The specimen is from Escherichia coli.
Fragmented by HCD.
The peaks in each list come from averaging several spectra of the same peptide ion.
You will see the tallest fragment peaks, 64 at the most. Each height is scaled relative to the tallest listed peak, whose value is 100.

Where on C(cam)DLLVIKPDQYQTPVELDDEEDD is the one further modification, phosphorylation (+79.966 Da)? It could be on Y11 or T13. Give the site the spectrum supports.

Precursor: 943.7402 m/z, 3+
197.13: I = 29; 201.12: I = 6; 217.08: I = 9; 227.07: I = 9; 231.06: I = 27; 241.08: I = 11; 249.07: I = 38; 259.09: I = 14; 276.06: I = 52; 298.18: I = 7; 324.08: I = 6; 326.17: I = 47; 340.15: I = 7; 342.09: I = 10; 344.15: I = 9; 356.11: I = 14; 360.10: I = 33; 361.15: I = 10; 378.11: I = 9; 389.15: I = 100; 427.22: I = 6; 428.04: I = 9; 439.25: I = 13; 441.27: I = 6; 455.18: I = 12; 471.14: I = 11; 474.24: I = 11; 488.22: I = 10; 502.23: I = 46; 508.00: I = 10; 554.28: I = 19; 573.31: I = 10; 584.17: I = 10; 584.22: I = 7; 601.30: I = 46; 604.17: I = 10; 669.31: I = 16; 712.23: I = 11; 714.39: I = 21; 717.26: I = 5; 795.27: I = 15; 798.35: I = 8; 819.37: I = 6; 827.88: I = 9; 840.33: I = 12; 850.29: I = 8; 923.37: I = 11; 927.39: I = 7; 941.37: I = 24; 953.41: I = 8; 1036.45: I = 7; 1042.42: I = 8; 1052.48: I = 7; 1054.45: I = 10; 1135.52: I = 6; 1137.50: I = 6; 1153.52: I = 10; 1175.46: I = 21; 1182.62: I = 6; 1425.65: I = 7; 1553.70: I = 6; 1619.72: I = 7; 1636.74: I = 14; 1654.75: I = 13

Putting the modification on Y11 matches b11 at 1425.65 and b12 at 1553.70; putting it on T13 does not. Answer: Y11 (C(cam)DLLVIKPDQY(ph)QTPVELDDEEDD).

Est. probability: 99%
Interpreted peaks: 197.13 is int(PV) | 231.06 is y2-H2O | 241.08 is int(EE-H2O) | 249.07 is y2 | 259.09 is int(EE) | 276.06 is b2 | 298.18 is int(TPV) | 326.17 is int(PVE) | 344.15 is int(LDD) | 360.10 is y3-H2O | 361.15 is a3 | 378.11 is y3 | 389.15 is b3 | 427.22 is int(TPVE) | 439.25 is int(PVEL) | 441.27 is int(DLLV) | 474.24 is a4 | 502.23 is b4 | 554.28 is int(PVELD) | 573.31 is a5 | 584.17 is int(PDQY(ph)) | 601.30 is b5 | 604.17 is y5-H2O | 669.31 is int(PVELDD) | 712.23 is int(PDQY(ph)Q) | 714.39 is b6 | 819.37 is b13-NH3^2+ | 827.88 is b13^2+ | 850.29 is y7 | 1153.52 is b19-NH3^2+ | 1175.46 is y10 | 1182.62 is b10 | 1425.65 is b11 | 1553.70 is b12 | 1636.74 is b13-H2O | 1654.75 is b13